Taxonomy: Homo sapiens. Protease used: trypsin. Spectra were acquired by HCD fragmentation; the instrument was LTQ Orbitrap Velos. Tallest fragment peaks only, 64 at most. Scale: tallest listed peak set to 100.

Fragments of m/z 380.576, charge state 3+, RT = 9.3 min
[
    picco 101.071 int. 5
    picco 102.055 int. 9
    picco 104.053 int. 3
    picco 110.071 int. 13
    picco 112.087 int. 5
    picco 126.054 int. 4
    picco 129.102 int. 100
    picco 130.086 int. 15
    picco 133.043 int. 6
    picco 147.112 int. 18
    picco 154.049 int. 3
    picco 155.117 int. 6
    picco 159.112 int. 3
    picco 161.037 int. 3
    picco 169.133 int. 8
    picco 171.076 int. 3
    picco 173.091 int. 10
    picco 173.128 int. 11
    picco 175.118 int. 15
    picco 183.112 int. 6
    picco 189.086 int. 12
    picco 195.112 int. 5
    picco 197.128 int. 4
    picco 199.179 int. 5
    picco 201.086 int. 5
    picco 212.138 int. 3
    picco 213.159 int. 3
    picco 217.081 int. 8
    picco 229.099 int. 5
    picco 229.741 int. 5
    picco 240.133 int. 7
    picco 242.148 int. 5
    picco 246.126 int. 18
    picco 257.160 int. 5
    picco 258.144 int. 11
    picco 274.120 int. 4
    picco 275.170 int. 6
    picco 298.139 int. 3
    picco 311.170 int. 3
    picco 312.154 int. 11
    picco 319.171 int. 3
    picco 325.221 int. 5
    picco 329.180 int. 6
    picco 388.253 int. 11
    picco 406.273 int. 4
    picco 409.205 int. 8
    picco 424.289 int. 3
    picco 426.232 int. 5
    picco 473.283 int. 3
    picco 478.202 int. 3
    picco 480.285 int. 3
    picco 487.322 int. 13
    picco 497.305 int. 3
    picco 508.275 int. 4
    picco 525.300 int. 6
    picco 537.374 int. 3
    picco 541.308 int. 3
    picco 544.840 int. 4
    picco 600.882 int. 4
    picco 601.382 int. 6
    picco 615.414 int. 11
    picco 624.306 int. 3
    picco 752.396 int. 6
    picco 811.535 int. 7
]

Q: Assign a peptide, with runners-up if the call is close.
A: KAEPVKVLQK
Confidence in the match: secure
Close rivals: none

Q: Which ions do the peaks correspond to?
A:
ion	m/z
y(1)	147.112
y(2)	275.170
y(3)	388.253
y(4)	487.322
y(5)	615.414
y(7)	811.535
y(7)²⁺	406.273
b(3)	329.180
b(4)	426.232
b(5)	525.300
b(9)²⁺	497.305
y(1)-H2O	129.102
y(1)-NH3	130.086
y(2)-H2O	257.160
y(2)-NH3	258.144
b(2)-NH3	183.112
b(3)-H2O	311.170
b(3)-NH3	312.154
b(4)-NH3	409.205
b(5)-NH3	508.275
internal AEP	298.139
internal PVK	325.221
internal PVKV	424.289
internal PVKVL	537.374
immonium Q	101.071
immonium E	102.055